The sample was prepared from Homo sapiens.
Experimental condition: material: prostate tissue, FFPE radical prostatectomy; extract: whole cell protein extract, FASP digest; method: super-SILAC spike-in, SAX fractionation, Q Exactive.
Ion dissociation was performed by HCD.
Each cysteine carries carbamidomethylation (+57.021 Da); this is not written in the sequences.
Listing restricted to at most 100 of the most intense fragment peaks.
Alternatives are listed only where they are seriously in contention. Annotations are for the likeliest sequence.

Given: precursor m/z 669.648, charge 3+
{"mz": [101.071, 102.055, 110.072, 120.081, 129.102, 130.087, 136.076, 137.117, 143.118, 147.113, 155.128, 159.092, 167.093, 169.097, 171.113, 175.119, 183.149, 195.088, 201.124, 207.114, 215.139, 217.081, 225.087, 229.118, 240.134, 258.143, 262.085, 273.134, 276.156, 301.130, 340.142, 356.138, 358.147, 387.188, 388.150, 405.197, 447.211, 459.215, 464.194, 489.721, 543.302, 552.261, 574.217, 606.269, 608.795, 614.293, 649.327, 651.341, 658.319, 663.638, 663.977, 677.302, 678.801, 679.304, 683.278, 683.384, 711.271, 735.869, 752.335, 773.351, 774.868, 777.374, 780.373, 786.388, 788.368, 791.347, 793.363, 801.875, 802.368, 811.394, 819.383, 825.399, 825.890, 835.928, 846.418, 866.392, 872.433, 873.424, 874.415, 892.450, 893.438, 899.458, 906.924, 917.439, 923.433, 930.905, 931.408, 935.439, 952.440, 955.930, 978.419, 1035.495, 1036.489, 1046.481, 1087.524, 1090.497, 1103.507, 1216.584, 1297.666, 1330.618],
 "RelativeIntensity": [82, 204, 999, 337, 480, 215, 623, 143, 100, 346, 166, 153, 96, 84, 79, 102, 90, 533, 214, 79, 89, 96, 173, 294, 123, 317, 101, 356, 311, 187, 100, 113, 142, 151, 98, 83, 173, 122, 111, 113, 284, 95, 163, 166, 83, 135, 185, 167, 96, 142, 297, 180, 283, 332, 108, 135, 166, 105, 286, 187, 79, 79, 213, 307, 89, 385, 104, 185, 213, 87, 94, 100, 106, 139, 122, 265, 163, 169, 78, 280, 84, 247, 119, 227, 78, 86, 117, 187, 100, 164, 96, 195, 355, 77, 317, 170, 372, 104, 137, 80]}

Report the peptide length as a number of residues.
The peptide has 17 residues.

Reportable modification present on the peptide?
The answer is no.

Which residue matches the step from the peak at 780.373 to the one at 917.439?
With a residue mass of 137.059, histidine (H) matches the gap of 137.066.

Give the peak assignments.
147.11: y_1 +K
276.16: y_2 +E
405.20: y_3 +E
651.34: y_5 +FV
780.37: y_6 +E
917.44: y_7 +H
459.22: y_7(2+)
1046.48: y_8 +E
1103.51: y_9 +G
552.26: y_9(2+)
1216.58: y_10 +L
608.80: y_10(2+)
1330.62: y_11 +N
774.87: y_13(2+) +FA
825.40: y_14(2+) +T
906.92: y_15(2+) +Y
935.44: y_16(2+) +G
195.09: b_2 +HG
358.15: b_3 +Y
606.27: b_5 +TF
677.30: b_6 +A
791.35: b_7 +N
1090.50: b_10 +LGE
678.80: b_12(2+) +HE
752.34: b_13(2+) +F
801.88: b_14(2+) +V
866.39: b_15(2+) +E
930.91: b_16(2+) +E
129.10: y_1-H2O
130.09: y_1-NH3
258.14: y_2-H2O
387.19: y_3-H2O
340.14: b_3-H2O
773.35: b_7-H2O
793.36: b_14-NH3(2+)
167.09: a_2
663.64: p-H2O(3+)
663.98: p-NH3(3+)
143.12: LG-CO internal
171.11: LG internal
201.12: VE-CO internal
229.12: VE internal
102.06: imm. E
110.07: imm. H
120.08: imm. F
136.08: imm. Y
679.30: b_12(2+) 13C
931.41: b_16(2+) 13C

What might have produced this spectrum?
HGYTFANLGEHEFVEEK
Estimated probability: 0.99
Next best: none in contention

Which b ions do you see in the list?
b2, b3, b5, b6, b7, b10, b12, b13, b14, b15 and b16.

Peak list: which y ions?
y1, y2, y3, y5, y6, y7, y8, y9, y10, y11, y13, y14, y15 and y16.

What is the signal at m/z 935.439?
Assignment for m/z 935.439: y_16(2+), i.e. the last 16 residues (GYTFANLGEHEFVEEK), charge 2+.